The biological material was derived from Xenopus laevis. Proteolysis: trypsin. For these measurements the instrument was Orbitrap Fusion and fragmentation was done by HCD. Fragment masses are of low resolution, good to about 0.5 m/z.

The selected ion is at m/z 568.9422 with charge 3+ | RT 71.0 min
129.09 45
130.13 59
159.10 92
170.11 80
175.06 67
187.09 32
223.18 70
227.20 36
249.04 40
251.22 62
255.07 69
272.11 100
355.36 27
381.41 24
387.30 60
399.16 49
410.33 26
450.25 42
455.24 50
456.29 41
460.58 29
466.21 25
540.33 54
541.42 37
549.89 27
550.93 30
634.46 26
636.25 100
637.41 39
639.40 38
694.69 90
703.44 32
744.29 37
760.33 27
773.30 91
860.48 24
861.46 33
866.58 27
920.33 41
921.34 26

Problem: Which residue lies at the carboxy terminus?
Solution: R, arginine.

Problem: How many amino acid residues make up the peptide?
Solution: 13 amino acid residues.

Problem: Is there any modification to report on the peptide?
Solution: No.

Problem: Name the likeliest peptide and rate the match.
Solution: WLQDELFHADFQR, probability 99%

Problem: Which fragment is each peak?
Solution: 159.10 = imm W; 175.06 = y1; 272.11 = a2; 387.30 = y6²⁺; 450.25 = y3; 460.58 = y7²⁺; 636.25 = y5; 637.41 = y5 13C; 639.40 = y10²⁺; 703.44 = y11²⁺; 760.33 = y12²⁺; 773.30 = y6; 920.33 = y7; 921.34 = y7 13C

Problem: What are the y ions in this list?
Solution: y1, y3, y5, y6, y7, y10, y11 and y12.